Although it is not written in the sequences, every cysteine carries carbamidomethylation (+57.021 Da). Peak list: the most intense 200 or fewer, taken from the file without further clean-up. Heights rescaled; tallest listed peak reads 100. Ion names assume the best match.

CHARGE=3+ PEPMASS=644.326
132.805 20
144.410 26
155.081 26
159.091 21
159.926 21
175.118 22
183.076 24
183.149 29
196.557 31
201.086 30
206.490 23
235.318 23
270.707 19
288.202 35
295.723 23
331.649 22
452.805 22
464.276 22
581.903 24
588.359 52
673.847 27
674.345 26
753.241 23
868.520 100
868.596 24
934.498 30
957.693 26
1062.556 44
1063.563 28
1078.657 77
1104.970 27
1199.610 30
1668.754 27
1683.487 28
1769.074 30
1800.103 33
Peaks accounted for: y_1 = 175.118, y_2 = 288.202, y_7 = 934.498, y_8 = 1062.556, y_9 = 1199.610, y_10^2+ = 673.847, b_2 = 201.086, b_2-H2O = 183.076, y_10^2+ isotope = 674.345, y_8 isotope = 1063.563
Ranked matches: {"EAEAAIFHQQLFEELR": "90%"}
Modifications: none; Elemental formula: C87H131N23O27; Theoretical neutral mass: 1929.9585 Da; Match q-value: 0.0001; Residues the ladder does not order: E1-A2, E3-I6, Q10-E14

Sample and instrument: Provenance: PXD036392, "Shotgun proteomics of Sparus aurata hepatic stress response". The sample originates from Sparus aurata. The digestion used trypsin. Which instrument? Q Exactive.